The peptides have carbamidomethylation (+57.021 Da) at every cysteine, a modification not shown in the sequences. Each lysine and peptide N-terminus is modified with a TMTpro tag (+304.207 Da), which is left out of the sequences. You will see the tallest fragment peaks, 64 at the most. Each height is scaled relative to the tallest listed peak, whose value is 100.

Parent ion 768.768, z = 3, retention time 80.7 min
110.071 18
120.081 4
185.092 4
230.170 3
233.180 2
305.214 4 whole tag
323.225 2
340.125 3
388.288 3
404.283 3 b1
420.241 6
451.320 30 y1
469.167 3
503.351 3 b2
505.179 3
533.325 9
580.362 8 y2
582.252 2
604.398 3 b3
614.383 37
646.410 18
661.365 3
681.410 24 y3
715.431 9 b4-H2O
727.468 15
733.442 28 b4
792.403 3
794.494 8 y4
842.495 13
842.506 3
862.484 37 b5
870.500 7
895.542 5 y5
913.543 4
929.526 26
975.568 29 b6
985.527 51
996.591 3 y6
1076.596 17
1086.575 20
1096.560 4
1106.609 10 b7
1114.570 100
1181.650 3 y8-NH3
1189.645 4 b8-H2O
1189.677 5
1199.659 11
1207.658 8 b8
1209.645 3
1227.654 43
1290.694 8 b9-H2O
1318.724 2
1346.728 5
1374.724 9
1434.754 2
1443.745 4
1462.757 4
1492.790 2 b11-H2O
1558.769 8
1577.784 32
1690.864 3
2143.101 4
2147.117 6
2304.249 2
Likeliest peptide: VVTEEIMTTTTITEK [0.99]
Chemical formula: C88[13C]14H176N18[15N]4O34S
Theoretical neutral mass: 2303.2791 Da
Cleavages seen: 14 of 14
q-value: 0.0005
Residues whose order the peaks leave open: none
Apparently also in the isolation window: DLISHDELFSDIYK (3+, m/z 768.42): b2 533.33, y2 614.38, b3 646.41, y3 727.47, y4 842.50, b5 870.50, y5 929.53, b6 985.53, y6 1076.60, b7 1114.57, y7 1189.68, b8 1227.65, y8 1318.72, b9 1374.72

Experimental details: Species of origin: Rattus norvegicus. The sample: material: hippocampus; time: aged (70 weeks old at start); tmt mix: ethanol gavage and water gavage rats; fraction: 24. Proteolysis was carried out with trypsin. Data were collected on Q Exactive HF.